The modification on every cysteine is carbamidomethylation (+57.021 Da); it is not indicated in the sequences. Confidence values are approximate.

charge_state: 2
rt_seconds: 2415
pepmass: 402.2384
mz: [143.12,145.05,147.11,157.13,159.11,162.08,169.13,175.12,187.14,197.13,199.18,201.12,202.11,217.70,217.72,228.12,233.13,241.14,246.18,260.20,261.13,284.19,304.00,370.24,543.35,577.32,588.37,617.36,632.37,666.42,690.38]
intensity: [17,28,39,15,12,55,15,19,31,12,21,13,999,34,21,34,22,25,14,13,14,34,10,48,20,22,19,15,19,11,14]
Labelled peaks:
y1	147.11
b2-CH4SO	197.13
a2	233.13
y2	246.18
b2	261.13
p-CH4SO²⁺	370.24
y5	543.35
Match: M[Oxidation]LSPLVK (0.90)
Monoisotopic mass: 802.4623 Da | Explained intensity: 10% | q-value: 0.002 | Protein's organism: Bos taurus | Residues whose order the peaks leave open: M1-L2, S3-L5

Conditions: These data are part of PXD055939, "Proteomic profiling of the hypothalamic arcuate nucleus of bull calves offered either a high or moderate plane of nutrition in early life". The specimen is from Bos taurus. The sample: material: hypothalamic arcuate nucleus. Digestion of the proteins employed trypsin. Instrument: Q Exactive HF; fragmentation: HCD.